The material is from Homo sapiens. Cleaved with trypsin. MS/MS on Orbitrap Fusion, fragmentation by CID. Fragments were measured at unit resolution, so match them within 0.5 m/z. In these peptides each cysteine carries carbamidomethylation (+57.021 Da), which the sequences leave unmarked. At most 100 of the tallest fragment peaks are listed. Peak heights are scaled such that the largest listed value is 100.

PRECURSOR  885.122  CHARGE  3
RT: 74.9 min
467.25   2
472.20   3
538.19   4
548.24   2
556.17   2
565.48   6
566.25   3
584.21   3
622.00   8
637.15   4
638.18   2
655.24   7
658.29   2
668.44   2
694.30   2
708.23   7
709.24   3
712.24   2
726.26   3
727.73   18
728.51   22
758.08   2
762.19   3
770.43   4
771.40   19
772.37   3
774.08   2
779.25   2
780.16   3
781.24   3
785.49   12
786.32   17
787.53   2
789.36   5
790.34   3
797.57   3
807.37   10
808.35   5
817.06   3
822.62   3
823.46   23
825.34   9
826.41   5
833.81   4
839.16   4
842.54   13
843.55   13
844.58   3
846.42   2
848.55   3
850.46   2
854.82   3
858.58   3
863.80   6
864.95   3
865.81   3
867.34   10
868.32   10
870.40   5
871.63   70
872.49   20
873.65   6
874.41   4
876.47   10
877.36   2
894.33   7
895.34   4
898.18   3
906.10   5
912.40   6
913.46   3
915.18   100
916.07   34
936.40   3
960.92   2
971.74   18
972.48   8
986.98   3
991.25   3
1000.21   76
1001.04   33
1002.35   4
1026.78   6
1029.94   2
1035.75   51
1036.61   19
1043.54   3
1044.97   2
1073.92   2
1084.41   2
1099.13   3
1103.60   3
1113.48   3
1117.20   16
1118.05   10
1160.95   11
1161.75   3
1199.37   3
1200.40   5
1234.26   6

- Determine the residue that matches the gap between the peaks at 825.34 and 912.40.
  It works out to 87.06, which fits serine (S) (residue mass 87.03).

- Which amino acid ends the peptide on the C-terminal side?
  R, arginine.

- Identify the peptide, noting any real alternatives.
    VSFSYAGLSGDDPDLGPAHVVTVIAR(+10.01) - 99%

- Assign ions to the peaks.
  584.21 [b5+], 622.00 [y12++], 655.24 [b6+], 668.44 [y6+], 712.24 [b7+], 727.73 [y14++], 785.49 [y15++], 807.37 [b8-H2O+], 808.35 [b8-H2O+ M+1], 823.46 [y24+++], 825.34 [b8+], 826.41 [b8+ M+1], 871.63 [y17++], 912.40 [b9+], 913.46 [b9+ M+1], 915.18 [y18++], 971.74 [y19++], 1000.21 [y20++], 1035.75 [y21++], 1117.20 [y22++], 1160.95 [y23++]